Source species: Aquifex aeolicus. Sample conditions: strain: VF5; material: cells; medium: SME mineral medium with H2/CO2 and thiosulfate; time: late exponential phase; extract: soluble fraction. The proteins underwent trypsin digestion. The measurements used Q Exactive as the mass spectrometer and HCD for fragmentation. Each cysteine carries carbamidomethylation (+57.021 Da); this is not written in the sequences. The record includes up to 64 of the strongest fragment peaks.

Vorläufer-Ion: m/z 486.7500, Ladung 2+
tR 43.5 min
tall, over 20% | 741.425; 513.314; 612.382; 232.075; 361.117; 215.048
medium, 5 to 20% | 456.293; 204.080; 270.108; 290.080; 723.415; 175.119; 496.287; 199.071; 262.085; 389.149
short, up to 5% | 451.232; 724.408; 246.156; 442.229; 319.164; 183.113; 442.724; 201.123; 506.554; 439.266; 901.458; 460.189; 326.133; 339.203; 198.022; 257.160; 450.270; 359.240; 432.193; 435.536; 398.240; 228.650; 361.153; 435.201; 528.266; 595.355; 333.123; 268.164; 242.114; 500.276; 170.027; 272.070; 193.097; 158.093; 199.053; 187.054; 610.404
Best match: ACEVGPLAR [confident, 99%]
Molecular formula: C40H69N13O13S
Monoisotopic mass: 971.4859 Da
Precursor mass error: -0.4 ppm
Explained intensity: 84%
Bonds covered: 8 of 8
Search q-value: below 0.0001
Source protein: Hydrogenase large subunit (mbhL1, O66895)
Location: 427-435
Stretches of unproven order: none
Fragment assignments: y1 (175.119), y2 (246.156), y3 (359.240), y4 (456.293), y4++ (228.650), y5 (513.314), y5++ (257.160), y6 (612.382), y7 (741.425), y8 (901.458), y8++ (451.232), b2 (232.075), b3 (361.117), b4 (460.189), y1-NH3 (158.093), y4-NH3 (439.266), y5-NH3 (496.287), y6-NH3 (595.355), y7-H2O (723.415), y8-H2O++ (442.229), a2 (204.080), a3 (333.123), a4 (432.193), internal CE-CO (262.085), internal GPL (268.164), internal CE-H2O (272.070), internal CE (290.080), internal GPLA (339.203), internal CEV (389.149)